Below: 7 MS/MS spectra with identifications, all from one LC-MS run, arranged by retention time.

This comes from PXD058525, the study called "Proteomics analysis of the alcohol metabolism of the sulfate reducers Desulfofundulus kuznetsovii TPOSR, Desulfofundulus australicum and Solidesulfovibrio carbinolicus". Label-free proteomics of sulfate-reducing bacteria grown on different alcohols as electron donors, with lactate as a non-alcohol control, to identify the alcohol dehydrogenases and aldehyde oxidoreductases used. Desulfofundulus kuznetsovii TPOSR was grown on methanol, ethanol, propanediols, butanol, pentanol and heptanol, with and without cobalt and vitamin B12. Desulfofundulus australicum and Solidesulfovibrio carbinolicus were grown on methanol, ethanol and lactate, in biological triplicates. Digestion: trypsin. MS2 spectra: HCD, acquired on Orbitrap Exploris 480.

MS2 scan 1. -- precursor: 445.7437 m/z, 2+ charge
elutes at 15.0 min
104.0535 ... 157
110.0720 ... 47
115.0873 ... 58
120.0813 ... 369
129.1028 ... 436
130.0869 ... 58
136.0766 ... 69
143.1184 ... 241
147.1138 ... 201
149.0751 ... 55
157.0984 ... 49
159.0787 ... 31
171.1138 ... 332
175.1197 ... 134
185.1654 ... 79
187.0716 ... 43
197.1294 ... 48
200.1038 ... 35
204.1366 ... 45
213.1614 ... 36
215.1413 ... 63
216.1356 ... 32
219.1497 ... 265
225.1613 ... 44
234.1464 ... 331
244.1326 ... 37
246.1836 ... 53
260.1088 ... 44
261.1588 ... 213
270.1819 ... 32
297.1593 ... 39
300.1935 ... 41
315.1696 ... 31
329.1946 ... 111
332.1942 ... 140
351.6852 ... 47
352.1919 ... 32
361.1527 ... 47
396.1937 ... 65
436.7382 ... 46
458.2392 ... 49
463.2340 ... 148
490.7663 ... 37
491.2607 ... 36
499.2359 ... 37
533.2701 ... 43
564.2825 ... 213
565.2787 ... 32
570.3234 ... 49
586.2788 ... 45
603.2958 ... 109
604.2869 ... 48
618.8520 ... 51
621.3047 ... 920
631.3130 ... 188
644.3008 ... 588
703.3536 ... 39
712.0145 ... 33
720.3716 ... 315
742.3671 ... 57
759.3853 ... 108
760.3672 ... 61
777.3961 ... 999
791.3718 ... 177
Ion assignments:
147.1138 → y1
261.1588 → y2
332.1942 → y3
463.2340 → y4
564.2825 → y5
621.3047 → y6
720.3716 → y7
777.3961 → y8
171.1138 → b2
270.1819 → b3
129.1028 → y1-H2O
130.0869 → y1-NH3
244.1326 → y2-NH3
315.1696 → y3-NH3
603.2958 → y6-H2O
703.3536 → y7-NH3
351.6852 → y7-H2O++
759.3853 → y8-H2O
760.3672 → y8-NH3
143.1184 → a2
436.7382 → p-H2O++
157.0984 → internal-GV
159.0787 → internal-GT
361.1527 → internal-GTMA
104.0535 → immonium M
Rank 1: LGVGTMANK
Assignment confidence: secure
Other possibilities: none in contention
Likely interfering peptide: VFGEEPGR, 2+, precursor 445.72. Ions: y1 175.1197, y3 329.1946, y4 458.2392, y6 644.3008, y7 791.3718

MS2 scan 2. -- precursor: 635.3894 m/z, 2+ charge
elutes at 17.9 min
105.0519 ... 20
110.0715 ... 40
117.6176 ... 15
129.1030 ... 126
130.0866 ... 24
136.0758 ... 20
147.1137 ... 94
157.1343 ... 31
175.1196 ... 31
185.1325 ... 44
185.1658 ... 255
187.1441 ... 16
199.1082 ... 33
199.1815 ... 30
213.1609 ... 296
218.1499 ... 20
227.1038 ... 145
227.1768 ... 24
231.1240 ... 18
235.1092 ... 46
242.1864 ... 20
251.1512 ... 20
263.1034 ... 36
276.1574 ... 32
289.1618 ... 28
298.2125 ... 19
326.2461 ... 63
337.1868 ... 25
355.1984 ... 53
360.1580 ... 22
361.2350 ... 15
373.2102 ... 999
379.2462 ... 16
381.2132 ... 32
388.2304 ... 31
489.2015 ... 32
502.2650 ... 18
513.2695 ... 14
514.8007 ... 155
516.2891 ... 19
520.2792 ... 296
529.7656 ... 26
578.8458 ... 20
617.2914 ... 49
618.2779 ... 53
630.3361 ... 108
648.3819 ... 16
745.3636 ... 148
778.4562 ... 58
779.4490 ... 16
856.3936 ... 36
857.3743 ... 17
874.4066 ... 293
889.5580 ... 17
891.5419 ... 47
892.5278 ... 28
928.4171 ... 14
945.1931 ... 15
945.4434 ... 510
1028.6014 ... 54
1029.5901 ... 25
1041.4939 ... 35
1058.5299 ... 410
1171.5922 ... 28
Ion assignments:
147.1137 → y1
218.1499 → y2
381.2132 → y3
778.4562 → y7
891.5419 → y8
1028.6014 → y9
514.8007 → y9++
578.8458 → y10++
242.1864 → b2
379.2462 → b3
889.5580 → b8
129.1030 → y1-H2O
130.0866 → y1-NH3
361.2350 → b3-H2O
110.0715 → immonium H
136.0758 → immonium Y
Rank 1: LKHLGNILYAK
Assignment confidence: probable
Other possibilities: none in contention
Likely interfering peptide: VLLAEDNQVNR, 2+, precursor 635.85. Ions: y1 175.1196, b2 213.1609, y2 289.1618, b3 326.2461, y3 388.2304, y4 516.2891, y5 630.3361, y6 745.3636, y7 874.4066, y8 945.4434, y9 1058.5299

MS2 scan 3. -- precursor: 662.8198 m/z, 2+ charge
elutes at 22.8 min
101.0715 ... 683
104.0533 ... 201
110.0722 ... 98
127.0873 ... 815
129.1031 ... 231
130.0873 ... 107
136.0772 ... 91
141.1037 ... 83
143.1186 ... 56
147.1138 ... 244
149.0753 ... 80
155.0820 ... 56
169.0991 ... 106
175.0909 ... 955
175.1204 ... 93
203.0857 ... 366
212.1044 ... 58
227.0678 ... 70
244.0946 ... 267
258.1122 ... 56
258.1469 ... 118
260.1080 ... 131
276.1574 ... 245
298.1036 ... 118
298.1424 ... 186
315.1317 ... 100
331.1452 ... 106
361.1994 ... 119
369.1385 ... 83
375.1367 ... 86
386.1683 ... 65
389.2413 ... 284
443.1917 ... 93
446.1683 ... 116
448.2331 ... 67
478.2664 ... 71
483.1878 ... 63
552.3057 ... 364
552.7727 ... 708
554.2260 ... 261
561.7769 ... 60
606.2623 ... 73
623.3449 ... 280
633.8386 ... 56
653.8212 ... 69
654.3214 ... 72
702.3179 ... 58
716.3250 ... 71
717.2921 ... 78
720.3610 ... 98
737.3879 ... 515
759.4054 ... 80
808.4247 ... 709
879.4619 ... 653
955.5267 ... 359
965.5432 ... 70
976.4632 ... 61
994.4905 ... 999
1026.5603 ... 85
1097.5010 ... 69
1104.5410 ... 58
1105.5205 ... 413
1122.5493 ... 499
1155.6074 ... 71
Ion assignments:
147.1138 → y1
276.1574 → y2
389.2413 → y3
552.3057 → y4
623.3449 → y5
737.3879 → y6
808.4247 → y7
879.4619 → y8
994.4905 → y9
1122.5493 → y10
561.7769 → y10++
203.0857 → b2
331.1452 → b3
446.1683 → b4
129.1031 → y1-H2O
130.0873 → y1-NH3
258.1469 → y2-H2O
720.3610 → y6-NH3
1104.5410 → y10-H2O
1105.5205 → y10-NH3
552.7727 → y10-H2O++
175.0909 → a2
244.0946 → internal-QD
258.1122 → internal-DAA
260.1080 → internal-MQ
315.1317 → internal-QDA
375.1367 → internal-MQD
386.1683 → internal-QDAA
101.0715 → immonium Q
104.0533 → immonium M
136.0772 → immonium Y
Rank 1: AMQDAANAYLEK
Assignment confidence: secure
Other possibilities: none in contention
Likely interfering peptide: APEAPVADVVAER, 2+, precursor 662.36. Ions: b2 169.0991, y1 175.1204, b3 298.1424, y7 759.4054, y9 955.5267, y10 1026.5603, y11 1155.6074

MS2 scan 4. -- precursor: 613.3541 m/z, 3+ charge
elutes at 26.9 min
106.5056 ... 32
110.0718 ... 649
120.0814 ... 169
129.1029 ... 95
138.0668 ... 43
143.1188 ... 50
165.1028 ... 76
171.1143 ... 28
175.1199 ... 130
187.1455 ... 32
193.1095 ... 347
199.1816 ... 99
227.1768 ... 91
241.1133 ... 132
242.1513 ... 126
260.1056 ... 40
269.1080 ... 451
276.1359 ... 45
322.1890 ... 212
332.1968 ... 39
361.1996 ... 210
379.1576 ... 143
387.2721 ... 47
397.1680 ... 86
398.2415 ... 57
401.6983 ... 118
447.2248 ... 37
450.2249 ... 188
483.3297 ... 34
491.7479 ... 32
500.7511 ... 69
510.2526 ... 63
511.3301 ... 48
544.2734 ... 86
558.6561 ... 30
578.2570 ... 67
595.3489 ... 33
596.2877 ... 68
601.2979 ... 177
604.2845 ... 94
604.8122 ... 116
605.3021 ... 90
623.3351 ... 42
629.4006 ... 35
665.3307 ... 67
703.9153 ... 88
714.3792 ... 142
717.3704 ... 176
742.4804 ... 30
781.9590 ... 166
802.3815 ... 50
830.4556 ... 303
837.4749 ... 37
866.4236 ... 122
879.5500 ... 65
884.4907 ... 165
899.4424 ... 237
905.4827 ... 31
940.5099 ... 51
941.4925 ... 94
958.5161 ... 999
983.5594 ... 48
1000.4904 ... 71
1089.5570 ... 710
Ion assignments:
175.1199 → y1
387.2721 → y3
629.4006 → y5
742.4804 → y6
879.5500 → y7
703.9153 → y12++
781.9590 → y14++
276.1359 → b2
483.3297 → y4-NH3
837.4749 → y15-NH3++
941.4925 → b9-H2O
110.0718 → immonium H
120.0814 → immonium F
Rank 1: FQGVGINDKHIEIIVR
Assignment confidence: probable
Other possibilities: none in contention
Likely interfering peptide: HMQLLNEWR, 2+, precursor 613.81. Ions: b2 269.1080, y2 361.1996, b3 397.1680, b4 510.2526, y4 604.2845, b5 623.3351, y5 717.3704, y6 830.4556, b7 866.4236, y7 958.5161, y8 1089.5570

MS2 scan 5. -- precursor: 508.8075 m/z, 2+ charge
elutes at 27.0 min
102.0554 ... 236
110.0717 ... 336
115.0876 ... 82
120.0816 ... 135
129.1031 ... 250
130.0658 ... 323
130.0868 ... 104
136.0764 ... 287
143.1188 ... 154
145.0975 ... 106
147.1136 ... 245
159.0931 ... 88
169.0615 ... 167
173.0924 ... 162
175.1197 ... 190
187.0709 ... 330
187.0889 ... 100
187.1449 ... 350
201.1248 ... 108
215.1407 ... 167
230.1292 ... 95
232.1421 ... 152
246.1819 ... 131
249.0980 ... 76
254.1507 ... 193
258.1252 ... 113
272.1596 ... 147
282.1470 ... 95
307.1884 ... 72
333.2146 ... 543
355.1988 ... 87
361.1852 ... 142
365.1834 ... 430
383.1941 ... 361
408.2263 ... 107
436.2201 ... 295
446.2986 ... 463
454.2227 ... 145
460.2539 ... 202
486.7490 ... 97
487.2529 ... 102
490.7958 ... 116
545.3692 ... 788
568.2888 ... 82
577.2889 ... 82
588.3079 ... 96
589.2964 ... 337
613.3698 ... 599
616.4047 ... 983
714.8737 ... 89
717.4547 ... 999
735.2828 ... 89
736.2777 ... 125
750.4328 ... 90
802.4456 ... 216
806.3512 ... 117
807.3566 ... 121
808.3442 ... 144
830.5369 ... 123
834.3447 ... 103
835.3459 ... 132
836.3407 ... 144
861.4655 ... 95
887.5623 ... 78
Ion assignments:
147.1136 → y1
246.1819 → y2
333.2146 → y3
446.2986 → y4
545.3692 → y5
616.4047 → y6
717.4547 → y7
830.5369 → y8
887.5623 → y9
187.0709 → b2
129.1031 → y1-H2O
130.0868 → y1-NH3
169.0615 → b2-H2O
282.1470 → b3-H2O
383.1941 → b4-H2O
102.0554 → a1
272.1596 → a3
145.0975 → internal-TA-CO
173.0924 → internal-TA
187.1449 → internal-LT-CO
201.1248 → internal-IS
215.1407 → internal-LT
Rank 1: EGLTAVISVK
Assignment confidence: secure
Other possibilities: none in contention

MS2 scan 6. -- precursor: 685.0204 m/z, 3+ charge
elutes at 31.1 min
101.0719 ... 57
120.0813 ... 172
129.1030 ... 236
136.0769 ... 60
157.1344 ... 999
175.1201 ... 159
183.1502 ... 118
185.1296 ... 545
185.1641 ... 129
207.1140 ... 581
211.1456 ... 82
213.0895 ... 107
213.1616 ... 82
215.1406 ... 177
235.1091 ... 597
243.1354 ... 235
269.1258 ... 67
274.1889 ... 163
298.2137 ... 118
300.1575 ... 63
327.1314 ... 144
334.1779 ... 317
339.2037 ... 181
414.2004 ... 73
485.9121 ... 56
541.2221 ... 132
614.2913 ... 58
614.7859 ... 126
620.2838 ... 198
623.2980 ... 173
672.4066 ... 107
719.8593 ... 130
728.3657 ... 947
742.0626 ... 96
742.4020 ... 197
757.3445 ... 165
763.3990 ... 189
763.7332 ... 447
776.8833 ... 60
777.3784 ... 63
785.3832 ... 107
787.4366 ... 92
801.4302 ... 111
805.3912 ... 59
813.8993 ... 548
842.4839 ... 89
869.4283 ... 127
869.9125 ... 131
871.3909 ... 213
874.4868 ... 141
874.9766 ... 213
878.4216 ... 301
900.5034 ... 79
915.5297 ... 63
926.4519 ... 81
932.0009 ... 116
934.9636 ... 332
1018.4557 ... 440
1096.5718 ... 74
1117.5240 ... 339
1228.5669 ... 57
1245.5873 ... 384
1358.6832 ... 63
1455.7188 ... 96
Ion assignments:
175.1201 → y1
620.2838 → y5
757.3445 → y6
871.3909 → y7
1018.4557 → y8
1117.5240 → y9
1245.5873 → y10
623.2980 → y10++
1358.6832 → y11
1455.7188 → y12
728.3657 → y12++
785.3832 → y13++
813.8993 → y14++
878.4216 → y15++
934.9636 → y16++
185.1296 → b2
298.2137 → b3
1228.5669 → y10-NH3
614.2913 → y10-H2O++
614.7859 → y10-NH3++
719.8593 → y12-NH3++
805.3912 → y14-NH3++
869.9125 → y15-NH3++
926.4519 → y16-NH3++
157.1344 → a2
183.1502 → internal-PI-CO
211.1456 → internal-PI
215.1406 → internal-LE-CO
243.1354 → internal-LE
269.1258 → internal-GNP
300.1575 → internal-LEG
339.2037 → internal-PIQ
414.2004 → internal-LEGN
101.0719 → immonium Q
120.0813 → immonium F
Rank 1: AILEGNPIQVFNHGQMER
Assignment confidence: secure
Other possibilities: none in contention
Likely interfering peptide: SFVLPDNVDPTKVTASM(ox)KDGVLEVR, 4+, precursor 684.12. Ions: b2 235.1091, y2 274.1889, b3 334.1779, y6 672.4066, y7 787.4366, y8 915.5297

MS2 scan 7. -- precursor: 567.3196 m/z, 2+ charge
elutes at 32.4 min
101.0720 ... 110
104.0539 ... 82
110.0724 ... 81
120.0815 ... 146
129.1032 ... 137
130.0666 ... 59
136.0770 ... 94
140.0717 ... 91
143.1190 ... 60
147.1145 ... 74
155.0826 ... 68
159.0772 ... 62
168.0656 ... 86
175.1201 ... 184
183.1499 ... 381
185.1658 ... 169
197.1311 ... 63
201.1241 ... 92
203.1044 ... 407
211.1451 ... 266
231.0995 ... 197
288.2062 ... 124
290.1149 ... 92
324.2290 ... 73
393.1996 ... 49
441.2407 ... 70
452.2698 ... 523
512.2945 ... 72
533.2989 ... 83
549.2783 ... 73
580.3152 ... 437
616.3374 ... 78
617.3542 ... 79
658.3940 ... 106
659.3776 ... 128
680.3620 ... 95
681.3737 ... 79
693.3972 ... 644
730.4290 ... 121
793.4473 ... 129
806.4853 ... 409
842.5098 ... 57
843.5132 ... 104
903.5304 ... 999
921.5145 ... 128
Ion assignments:
175.1201 → y1
288.2062 → y2
580.3152 → y4
693.3972 → y5
806.4853 → y6
903.5304 → y7
452.2698 → y7++
231.0995 → b2
441.2407 → b4
203.1044 → a2
183.1499 → internal-PL-CO
211.1451 → internal-PL
324.2290 → internal-PLL
616.3374 → internal-PLLYE
136.0770 → immonium Y
Rank 1: TEPLLYELR
Assignment confidence: secure
Other possibilities: none in contention
Likely interfering peptide: VLQLFGVETK, 2+, precursor 567.34. Ions: y1 147.1145, y5 533.2989, b6 658.3940, y7 793.4473, y8 921.5145